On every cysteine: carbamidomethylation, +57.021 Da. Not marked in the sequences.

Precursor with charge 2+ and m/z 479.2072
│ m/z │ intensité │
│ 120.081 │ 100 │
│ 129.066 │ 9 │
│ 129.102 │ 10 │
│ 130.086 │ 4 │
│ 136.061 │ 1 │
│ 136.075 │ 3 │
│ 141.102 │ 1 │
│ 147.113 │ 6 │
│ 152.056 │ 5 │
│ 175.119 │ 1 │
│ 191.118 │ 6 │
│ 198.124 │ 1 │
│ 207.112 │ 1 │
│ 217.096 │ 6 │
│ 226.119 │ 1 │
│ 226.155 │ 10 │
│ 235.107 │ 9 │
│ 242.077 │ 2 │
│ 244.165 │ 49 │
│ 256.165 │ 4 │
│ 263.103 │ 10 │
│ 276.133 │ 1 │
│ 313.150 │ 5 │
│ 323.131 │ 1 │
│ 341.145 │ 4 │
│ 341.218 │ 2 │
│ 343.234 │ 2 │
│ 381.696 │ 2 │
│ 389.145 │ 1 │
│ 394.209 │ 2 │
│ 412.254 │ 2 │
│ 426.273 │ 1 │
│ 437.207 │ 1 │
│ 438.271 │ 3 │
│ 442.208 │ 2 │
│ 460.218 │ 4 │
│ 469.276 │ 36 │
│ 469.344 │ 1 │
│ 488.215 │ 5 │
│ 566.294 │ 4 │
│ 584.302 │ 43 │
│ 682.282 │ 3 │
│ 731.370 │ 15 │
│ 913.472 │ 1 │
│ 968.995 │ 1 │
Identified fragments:
| m/z | ion |
|---|---|
| 147.113 | y1 |
| 244.165 | y2 |
| 343.234 | y3 |
| 682.282 | y6 |
| 129.066 | b2 |
| 276.133 | b3 |
| 129.102 | y1-H2O |
| 130.086 | y1-NH3 |
| 226.155 | y2-H2O |
| 412.254 | y4-H3PO4 |
| 469.276 | y5-H3PO4 |
| 584.302 | y6-H3PO4 |
| 731.370 | y7-H3PO4 |
| 235.107 | internal FD-CO |
| 263.103 | internal FD |
| 120.081 | imm. F |
Ranking:
#1 GAFDGS[Phospho]VPK [0.99]
Modified residues: phosphorylation on S6
Chemical formula: C39H61N10O16P
Theoretical neutral mass: 956.4005 Da
Error: -0.6 ppm
Bonds covered: 5 of 8
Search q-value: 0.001
Protein: AHNAK nucleoprotein (Ahnak, E9Q616)
Residues: 4643-4651
Species: Mus musculus
Order not fixed by the main ion series: G1-A2, D4-S6

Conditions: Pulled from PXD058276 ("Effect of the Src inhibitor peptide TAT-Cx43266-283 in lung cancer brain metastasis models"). The sample comes from Mus musculus. Lysis in 8 M urea/HEPES with phosphatase inhibitors, reduction with DTT, alkylation with iodoacetamide, immobilized trypsin digestion, AssayMAP Bravo desalting and TiO2 phosphopeptide enrichment; LC-MS/MS on a Q Exactive. enzyme=trypsin. Spectra from Q Exactive.